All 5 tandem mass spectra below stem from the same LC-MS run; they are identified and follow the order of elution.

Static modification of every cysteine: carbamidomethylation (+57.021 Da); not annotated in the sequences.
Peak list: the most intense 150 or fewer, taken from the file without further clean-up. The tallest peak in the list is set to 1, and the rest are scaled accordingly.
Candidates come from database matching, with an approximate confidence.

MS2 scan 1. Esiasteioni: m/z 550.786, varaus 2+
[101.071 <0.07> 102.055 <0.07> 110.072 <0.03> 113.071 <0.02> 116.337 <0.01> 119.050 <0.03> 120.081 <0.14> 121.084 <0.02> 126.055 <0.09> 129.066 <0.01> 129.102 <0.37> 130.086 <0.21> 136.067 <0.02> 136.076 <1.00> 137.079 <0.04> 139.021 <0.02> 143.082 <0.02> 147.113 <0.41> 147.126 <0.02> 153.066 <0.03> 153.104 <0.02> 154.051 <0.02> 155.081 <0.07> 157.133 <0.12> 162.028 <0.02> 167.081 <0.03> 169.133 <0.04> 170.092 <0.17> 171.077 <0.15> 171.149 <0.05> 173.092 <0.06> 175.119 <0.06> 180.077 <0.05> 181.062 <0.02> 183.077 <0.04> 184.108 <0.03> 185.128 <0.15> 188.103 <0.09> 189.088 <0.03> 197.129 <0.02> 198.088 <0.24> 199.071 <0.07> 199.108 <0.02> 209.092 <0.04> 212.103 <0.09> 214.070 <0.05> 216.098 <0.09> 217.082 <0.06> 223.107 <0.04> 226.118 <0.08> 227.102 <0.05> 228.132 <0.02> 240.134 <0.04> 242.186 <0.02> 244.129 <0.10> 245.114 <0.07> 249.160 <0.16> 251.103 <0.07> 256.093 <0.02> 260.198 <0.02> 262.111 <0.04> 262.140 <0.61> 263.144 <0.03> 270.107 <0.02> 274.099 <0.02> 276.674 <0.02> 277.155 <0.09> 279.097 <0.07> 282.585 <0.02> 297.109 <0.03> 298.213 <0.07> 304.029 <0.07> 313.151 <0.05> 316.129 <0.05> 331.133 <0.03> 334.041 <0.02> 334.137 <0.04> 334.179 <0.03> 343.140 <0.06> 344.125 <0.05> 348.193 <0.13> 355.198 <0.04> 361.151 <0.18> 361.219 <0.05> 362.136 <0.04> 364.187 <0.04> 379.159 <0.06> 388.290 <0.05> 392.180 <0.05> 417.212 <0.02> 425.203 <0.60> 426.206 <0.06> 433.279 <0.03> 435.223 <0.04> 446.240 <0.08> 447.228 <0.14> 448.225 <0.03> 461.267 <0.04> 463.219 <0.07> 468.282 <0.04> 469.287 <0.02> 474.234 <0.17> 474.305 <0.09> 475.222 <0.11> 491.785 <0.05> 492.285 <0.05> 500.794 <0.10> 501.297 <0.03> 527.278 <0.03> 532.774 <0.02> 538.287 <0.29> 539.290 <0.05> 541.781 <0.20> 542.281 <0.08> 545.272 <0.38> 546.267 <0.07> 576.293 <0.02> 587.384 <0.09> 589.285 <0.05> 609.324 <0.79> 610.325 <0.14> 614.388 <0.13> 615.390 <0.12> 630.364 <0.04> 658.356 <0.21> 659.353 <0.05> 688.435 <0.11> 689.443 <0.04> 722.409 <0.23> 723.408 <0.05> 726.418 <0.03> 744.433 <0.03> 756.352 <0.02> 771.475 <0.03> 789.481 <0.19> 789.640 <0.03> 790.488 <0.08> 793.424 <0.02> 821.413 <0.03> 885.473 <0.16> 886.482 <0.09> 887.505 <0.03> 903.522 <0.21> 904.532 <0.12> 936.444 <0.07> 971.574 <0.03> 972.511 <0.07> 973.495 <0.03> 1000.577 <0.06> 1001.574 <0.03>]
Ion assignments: y1 at 147.113 | y2 at 262.140 | y3 at 425.203 | y4 at 538.287 | y5 at 609.324 | y6 at 722.409 | y7 at 885.473 | y8 at 972.511 | b2 at 216.098 | b3 at 379.159 | y1-18 at 129.102 | y1-17 at 130.086 | y2-18 at 244.129 | y2-17 at 245.114 | b2-18 at 198.088 | b2-17 at 199.071 | b3-18 at 361.151 | b3-17 at 362.136 | b4-18 at 474.234 | b4-17 at 475.222 | b5-18 at 545.272 | b6-18 at 658.356 | b7-18 at 821.413 | b8-18 at 936.444 | a1 at 101.071 | a2 at 188.103 | parent-18^2+ at 541.781 | int(IA-28) at 157.133 | int(IA) at 185.128 | int(SY-28) at 223.107 | int(YI-28) at 249.160 | int(SY) at 251.103 | int(YI) at 277.155 | int(YD) at 279.097 | int(IAL) at 298.213 | int(YIA) at 348.193 | int(SYI) at 364.187 | int(LYD) at 392.180 | int(SYIA) at 435.223 | int(ALYD) at 463.219 | imm. Y at 136.076 | imm. Y isotope at 137.079 | y2 isotope at 263.144 | y3 isotope at 426.206 | y4 isotope at 539.290 | parent-18^2+ isotope at 542.281 | y5 isotope at 610.325 | b6-18 isotope at 659.353 | y6 isotope at 723.408 | y7 isotope at 886.482
Plausible peptides: {"QSYIALYDK": 0.99}
Protein's organism: Helicobacter cinaedi
Probable second peptide in the scan: VPNTTLISVR (2+, m/z 550.33): y1 at 175.119 | b2 at 197.129 | y3 at 361.219 | y4 at 474.305 | y5 at 587.384 | y6 at 688.435 | y7 at 789.481 | y8 at 903.522 | y9 at 1000.577

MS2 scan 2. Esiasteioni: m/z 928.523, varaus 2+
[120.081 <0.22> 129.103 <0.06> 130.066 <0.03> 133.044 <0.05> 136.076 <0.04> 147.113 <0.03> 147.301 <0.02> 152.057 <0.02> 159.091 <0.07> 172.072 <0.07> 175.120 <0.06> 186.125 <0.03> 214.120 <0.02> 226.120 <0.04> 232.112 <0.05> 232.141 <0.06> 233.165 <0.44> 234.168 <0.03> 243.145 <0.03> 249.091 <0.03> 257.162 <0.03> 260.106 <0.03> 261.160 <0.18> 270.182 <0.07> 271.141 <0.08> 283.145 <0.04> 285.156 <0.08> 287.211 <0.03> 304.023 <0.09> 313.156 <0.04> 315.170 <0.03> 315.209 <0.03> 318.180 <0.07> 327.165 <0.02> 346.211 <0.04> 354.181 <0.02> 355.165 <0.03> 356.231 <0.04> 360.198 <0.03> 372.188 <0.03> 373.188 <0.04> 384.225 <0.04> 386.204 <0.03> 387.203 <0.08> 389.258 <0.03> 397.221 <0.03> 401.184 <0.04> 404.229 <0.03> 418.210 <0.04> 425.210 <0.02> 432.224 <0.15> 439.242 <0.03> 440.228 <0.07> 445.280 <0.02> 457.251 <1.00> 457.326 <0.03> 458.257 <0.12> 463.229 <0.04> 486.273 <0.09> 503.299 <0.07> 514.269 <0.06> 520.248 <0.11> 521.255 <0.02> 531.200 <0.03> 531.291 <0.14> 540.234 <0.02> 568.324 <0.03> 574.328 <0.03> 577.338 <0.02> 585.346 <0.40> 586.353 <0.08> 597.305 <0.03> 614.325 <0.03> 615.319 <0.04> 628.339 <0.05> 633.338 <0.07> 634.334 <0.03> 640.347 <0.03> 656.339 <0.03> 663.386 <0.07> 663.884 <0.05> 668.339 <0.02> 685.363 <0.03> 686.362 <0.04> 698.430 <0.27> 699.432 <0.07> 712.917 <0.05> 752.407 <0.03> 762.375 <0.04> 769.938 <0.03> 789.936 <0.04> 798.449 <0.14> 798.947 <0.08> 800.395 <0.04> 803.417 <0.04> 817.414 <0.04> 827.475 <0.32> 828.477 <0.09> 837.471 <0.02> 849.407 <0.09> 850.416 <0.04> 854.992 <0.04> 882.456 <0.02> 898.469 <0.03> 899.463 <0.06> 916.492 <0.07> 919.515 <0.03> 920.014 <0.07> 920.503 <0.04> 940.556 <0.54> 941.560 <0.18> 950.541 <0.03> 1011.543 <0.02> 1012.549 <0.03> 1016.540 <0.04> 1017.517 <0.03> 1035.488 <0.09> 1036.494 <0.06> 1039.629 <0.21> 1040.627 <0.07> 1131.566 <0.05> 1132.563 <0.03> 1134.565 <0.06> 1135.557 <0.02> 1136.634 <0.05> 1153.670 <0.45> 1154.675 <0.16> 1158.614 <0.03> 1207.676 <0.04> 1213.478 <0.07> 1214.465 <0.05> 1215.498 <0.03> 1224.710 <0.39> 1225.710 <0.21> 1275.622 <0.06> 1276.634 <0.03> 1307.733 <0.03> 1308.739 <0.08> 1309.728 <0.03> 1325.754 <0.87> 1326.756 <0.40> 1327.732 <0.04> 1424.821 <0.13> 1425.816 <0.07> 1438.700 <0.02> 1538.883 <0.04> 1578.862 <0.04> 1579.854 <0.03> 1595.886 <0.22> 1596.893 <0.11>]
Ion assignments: y1 at 175.120 | y2 at 232.141 | y3 at 360.198 | y4 at 457.251 | y5 at 585.346 | y6 at 698.430 | y7 at 827.475 | y8 at 940.556 | y9 at 1039.629 | y10 at 1153.670 | y10^2+ at 577.338 | y11 at 1224.710 | y12 at 1325.754 | y12^2+ at 663.386 | y13 at 1424.821 | y13^2+ at 712.917 | y14 at 1538.883 | y14^2+ at 769.938 | y15 at 1595.886 | y15^2+ at 798.449 | y16^2+ at 854.992 | b2 at 261.160 | b3 at 318.180 | b4 at 432.224 | b5 at 531.291 | b8 at 817.414 | b9 at 916.492 | b11 at 1158.614 | y4-18 at 439.242 | y4-17 at 440.228 | y5-17 at 568.324 | y10-17 at 1136.634 | y11-17 at 1207.676 | y12-18 at 1307.733 | y12-17 at 1308.739 | y15-17 at 1578.862 | y15-17^2+ at 789.936 | b2-18 at 243.145 | b5-17 at 514.269 | b6-18 at 614.325 | b6-17 at 615.319 | b7-18 at 685.363 | b8-17 at 800.395 | b9-18 at 898.469 | b9-17 at 899.463 | b10-17 at 1012.549 | a2 at 233.165 | a4 at 404.229 | a5 at 503.299 | parent-18^2+ at 919.515 | parent-17^2+ at 920.014 | int(GN) at 172.072 | int(NV-28) at 186.125 | int(NV) at 214.120 | int(PQ) at 226.120 | int(GNV) at 271.141 | int(IGN) at 285.156 | int(GNVT) at 372.188 | int(IGNV) at 384.225 | int(NVTA) at 386.204 | imm. F at 120.081 | a2 isotope at 234.168 | y4 isotope at 458.257 | y5 isotope at 586.353 | y12^2+ isotope at 663.884 | y6 isotope at 699.432 | y15^2+ isotope at 798.947 | y7 isotope at 828.477 | y8 isotope at 941.560 | y9 isotope at 1040.627 | y10 isotope at 1154.675 | y11 isotope at 1225.710 | y12 isotope at 1326.756 | y13 isotope at 1425.816 | y15-17 isotope at 1579.854 | y15 isotope at 1596.893
Plausible peptides: {"FIGNVTANVLEIKPQGR": 0.99}
Protein's organism: Helicobacter cinaedi

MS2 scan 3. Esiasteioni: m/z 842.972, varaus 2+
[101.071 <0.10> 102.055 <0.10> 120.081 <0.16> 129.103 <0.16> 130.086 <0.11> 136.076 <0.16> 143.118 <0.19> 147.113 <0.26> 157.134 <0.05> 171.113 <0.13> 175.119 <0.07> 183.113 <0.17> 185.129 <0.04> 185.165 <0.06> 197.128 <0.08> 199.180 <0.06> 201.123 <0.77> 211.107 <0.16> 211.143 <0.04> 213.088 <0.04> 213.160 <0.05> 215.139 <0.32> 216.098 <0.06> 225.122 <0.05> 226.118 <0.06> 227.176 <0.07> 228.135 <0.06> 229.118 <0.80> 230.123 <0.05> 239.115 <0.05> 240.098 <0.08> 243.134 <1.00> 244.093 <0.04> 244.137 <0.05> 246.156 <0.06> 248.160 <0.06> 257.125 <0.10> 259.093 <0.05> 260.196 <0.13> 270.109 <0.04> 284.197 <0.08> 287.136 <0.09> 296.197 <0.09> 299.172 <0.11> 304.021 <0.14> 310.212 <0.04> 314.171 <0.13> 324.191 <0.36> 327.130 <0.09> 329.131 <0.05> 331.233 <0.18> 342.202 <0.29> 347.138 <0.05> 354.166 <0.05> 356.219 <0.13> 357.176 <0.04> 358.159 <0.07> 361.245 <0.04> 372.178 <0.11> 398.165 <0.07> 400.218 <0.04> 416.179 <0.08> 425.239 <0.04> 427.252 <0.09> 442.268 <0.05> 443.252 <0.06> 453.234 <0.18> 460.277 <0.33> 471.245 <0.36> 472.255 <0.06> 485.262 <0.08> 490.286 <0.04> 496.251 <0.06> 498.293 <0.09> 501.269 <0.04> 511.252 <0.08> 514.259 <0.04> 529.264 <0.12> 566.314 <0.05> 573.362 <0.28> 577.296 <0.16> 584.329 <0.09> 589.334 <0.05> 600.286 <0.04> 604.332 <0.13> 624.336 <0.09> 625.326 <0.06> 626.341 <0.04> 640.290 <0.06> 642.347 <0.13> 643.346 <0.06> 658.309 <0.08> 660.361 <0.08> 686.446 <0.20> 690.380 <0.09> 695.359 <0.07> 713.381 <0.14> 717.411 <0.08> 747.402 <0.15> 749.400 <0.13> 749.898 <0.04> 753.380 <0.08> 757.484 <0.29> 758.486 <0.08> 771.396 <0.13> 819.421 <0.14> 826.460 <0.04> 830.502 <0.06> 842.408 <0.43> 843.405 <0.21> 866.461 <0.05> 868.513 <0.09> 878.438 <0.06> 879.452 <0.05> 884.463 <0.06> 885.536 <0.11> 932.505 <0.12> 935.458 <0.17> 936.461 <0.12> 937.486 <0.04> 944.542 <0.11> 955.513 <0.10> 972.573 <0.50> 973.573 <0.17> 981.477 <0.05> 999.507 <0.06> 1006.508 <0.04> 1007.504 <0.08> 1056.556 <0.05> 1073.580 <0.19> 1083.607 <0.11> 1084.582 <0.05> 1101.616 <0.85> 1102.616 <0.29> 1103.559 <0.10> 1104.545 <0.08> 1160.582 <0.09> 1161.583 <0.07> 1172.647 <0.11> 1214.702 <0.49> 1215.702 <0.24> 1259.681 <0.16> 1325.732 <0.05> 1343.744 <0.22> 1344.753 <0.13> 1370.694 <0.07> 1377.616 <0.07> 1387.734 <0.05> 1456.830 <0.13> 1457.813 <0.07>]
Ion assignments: y1 at 147.113 | y2 at 260.196 | y3 at 331.233 | y4 at 460.277 | y5 at 573.362 | y6 at 686.446 | y7 at 757.484 | y8 at 885.536 | y9 at 972.573 | y10 at 1101.616 | y11 at 1214.702 | y12 at 1343.744 | y13 at 1456.830 | b2 at 229.118 | b3 at 342.202 | b4 at 471.245 | b5 at 584.329 | b9 at 999.507 | y1-18 at 129.103 | y1-17 at 130.086 | y4-18 at 442.268 | y4-17 at 443.252 | y8-17 at 868.513 | y10-18 at 1083.607 | y10-17 at 1084.582 | y12-18 at 1325.732 | b2-18 at 211.107 | b3-18 at 324.191 | b4-18 at 453.234 | b5-18 at 566.314 | b6-18 at 695.359 | a1 at 102.055 | a2 at 201.123 | int(AL-28) at 157.134 | int(AL) at 185.129 | int(VL-28) at 185.165 | int(LL-28) at 199.180 | int(VL) at 213.160 | int(LE-28) at 215.139 | int(SQ) at 216.098 | int(LE-18) at 225.122 | int(LL) at 227.176 | int(LE) at 243.134 | int(SQA) at 287.136 | int(LEA) at 314.171 | int(EIE-18) at 354.166 | int(LEI) at 356.219 | int(EIE) at 372.178 | int(SQAL) at 400.218 | int(ESQA) at 416.179 | int(ALLE) at 427.252 | int(LEIE) at 485.262 | imm. Q at 101.071 | b2 isotope at 230.123 | int(LE) isotope at 244.137 | y7 isotope at 758.486 | y9 isotope at 973.573 | y10 isotope at 1102.616 | y11 isotope at 1215.702 | y12 isotope at 1344.753
Plausible peptides: {"EVLEIESQALLEAIK": 0.99}
Protein's organism: Helicobacter cinaedi

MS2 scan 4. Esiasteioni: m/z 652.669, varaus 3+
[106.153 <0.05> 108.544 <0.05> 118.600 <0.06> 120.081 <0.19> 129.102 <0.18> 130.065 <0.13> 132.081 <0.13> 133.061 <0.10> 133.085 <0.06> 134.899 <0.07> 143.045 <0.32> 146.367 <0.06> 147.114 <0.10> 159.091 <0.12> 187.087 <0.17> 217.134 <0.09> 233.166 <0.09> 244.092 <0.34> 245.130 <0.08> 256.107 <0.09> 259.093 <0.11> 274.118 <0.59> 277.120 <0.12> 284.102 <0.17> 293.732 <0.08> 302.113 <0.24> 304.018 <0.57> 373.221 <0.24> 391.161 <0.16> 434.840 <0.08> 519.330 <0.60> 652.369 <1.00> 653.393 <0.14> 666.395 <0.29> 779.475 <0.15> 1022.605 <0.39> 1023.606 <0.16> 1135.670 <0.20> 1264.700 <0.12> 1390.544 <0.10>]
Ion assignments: y1 at 147.114 | y4 at 519.330 | y5 at 666.395 | y6 at 779.475 | y9 at 1022.605 | y10 at 1135.670 | b2 at 302.113 | y1-18 at 129.102 | b2-18 at 284.102 | a2 at 274.118 | int(FP-28) at 217.134 | int(DQ) at 244.092 | int(FP) at 245.130 | int(FE) at 277.120 | int(PFK) at 373.221 | int(DQF) at 391.161 | imm. F at 120.081 | imm. W at 159.091 | y9 isotope at 1023.606
Plausible peptides: {"DWDQFEIGSVLFPFKK": 0.90}
Protein's organism: Helicobacter cinaedi

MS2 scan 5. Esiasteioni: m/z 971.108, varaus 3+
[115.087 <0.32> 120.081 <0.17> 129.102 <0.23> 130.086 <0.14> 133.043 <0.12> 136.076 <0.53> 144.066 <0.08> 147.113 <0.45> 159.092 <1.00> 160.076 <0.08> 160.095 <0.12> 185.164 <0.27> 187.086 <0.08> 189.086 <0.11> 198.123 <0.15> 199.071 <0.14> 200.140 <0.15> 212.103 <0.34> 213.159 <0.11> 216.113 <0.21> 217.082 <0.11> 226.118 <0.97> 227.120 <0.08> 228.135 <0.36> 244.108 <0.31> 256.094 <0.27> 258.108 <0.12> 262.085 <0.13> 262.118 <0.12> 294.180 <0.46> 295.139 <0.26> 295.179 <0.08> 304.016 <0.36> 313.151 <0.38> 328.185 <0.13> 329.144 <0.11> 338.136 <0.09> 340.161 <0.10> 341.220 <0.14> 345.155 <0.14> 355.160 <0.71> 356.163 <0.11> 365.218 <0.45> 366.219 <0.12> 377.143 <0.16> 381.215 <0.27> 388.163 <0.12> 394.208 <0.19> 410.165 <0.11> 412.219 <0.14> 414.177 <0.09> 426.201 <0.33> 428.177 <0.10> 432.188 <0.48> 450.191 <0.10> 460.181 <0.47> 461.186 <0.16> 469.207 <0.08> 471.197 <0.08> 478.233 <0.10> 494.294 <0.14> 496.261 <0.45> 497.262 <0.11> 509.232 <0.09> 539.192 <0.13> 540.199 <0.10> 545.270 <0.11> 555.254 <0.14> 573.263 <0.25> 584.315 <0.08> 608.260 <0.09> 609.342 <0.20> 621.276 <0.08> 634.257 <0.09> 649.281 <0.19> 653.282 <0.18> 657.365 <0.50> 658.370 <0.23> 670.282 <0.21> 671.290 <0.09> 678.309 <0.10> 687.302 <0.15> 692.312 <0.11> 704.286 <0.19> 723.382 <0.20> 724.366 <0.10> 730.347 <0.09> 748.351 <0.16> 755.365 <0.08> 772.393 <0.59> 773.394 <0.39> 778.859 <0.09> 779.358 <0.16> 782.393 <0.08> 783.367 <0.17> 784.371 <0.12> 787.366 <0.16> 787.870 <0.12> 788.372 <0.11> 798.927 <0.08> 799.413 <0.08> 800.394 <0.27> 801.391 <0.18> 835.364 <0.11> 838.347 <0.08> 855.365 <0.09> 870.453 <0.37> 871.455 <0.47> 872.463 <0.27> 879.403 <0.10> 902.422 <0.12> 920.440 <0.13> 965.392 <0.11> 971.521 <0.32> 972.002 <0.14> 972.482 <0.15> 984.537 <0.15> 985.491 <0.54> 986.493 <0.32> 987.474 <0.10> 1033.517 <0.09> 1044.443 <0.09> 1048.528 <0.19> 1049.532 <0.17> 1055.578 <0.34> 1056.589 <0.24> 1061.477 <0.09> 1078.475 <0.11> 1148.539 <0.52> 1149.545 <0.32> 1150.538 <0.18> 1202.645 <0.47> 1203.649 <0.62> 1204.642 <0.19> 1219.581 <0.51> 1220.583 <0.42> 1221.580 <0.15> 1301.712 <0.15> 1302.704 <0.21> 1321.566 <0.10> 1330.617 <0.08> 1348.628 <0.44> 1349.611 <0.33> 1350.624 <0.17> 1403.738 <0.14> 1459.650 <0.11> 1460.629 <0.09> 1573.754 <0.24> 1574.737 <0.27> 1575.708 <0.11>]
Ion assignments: y1 at 147.113 | y2 at 294.180 | y3 at 365.218 | y4 at 496.261 | y5 at 609.342 | y6 at 723.382 | y7 at 870.453 | y8 at 985.491 | y9 at 1148.539 | y10 at 1219.581 | y11 at 1348.628 | y13 at 1573.754 | y13^2+ at 787.366 | b2 at 217.082 | b4 at 460.181 | b5 at 573.263 | b6 at 687.302 | b7 at 800.394 | b9 at 1061.477 | y1-18 at 129.102 | y1-17 at 130.086 | y11-18 at 1330.617 | y12-17 at 1459.650 | y13-17^2+ at 778.859 | b2-18 at 199.071 | b3-18 at 256.094 | b5-18 at 555.254 | b6-17 at 670.282 | b7-18 at 782.393 | b7-17 at 783.367 | b9-17 at 1044.443 | b11-17 at 1321.566 | a2 at 189.086 | a4 at 432.188 | a5 at 545.270 | a7 at 772.393 | int(QEA) at 329.144 | int(NPQ) at 340.161 | int(INL) at 341.220 | int(TGW) at 345.155 | int(PQE) at 355.160 | int(DFN) at 377.143 | int(NLC) at 388.163 | int(PQEA) at 426.201 | int(NPQE) at 469.207 | int(CTYN) at 539.192 | int(PQEAYD) at 704.286 | imm. F at 120.081 | imm. C(cam) at 133.043 | imm. Y at 136.076 | imm. W at 159.092 | imm. W isotope at 160.095 | int(PQE) isotope at 356.163 | y3 isotope at 366.219 | b4 isotope at 461.186 | y4 isotope at 497.262 | b6-17 isotope at 671.290 | a7 isotope at 773.394 | y13-17^2+ isotope at 779.358 | b7-17 isotope at 784.371 | y13^2+ isotope at 787.870 | y13^2+ 2nd isotope at 788.372 | b7 isotope at 801.391 | y8 isotope at 986.493 | y9 isotope at 1149.545 | y9 2nd isotope at 1150.538 | y10 isotope at 1220.583 | y10 2nd isotope at 1221.580
Plausible peptides: {"DTGWINLCTYNPQEAYDFNLMAFK": 0.99}
Protein's organism: Helicobacter cinaedi

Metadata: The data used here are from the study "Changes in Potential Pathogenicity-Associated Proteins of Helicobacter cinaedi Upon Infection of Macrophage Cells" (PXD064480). The origin of the sample is Helicobacter cinaedi CCUG 18818 = ATCC BAA-847. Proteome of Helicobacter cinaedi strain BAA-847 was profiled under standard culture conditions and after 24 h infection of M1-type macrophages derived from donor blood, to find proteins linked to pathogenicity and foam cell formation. Experimental condition: strain: ATCC BAA-847. Proteolysis: trypsin. Instrument = Q Exactive HF.